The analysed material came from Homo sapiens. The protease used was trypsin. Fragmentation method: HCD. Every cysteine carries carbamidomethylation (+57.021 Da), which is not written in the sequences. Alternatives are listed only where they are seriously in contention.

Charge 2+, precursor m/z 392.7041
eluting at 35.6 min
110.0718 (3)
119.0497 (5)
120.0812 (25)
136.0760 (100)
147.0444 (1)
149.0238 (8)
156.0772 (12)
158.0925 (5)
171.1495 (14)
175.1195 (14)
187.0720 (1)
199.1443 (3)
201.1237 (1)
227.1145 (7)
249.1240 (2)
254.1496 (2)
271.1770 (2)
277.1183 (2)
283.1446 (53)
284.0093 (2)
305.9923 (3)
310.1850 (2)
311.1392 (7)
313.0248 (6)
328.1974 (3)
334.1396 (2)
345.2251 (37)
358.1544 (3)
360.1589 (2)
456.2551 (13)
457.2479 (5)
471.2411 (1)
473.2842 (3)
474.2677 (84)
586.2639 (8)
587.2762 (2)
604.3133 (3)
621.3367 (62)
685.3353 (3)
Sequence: YFQ(deam)GIR - very strong, 98%
PTMs: deamidation on Q3; Chemical formula: C37H53N9O10; Mass error: +2.7 ppm; Source protein: Interferon omega-1 (IFNW1, P05000); Position in protein: 146-151; Organism: Homo sapiens; Precursor neutral mass: 783.394 Da
Peaks accounted for: 120.0812 immonium F, 136.0760 immonium Y, 158.0925 y1-NH3, 175.1195 y1, 187.0720 int. Q(deam)G, 249.1240 int. FQ(deam)-CO, 271.1770 y2-NH3, 277.1183 int. FQ(deam), 283.1446 a2, 311.1392 b2, 328.1974 y3-NH3, 334.1396 int. FQ(deam)G, 345.2251 y3, 456.2551 y4-H2O, 474.2677 y4, 604.3133 y5-NH3, 621.3367 y5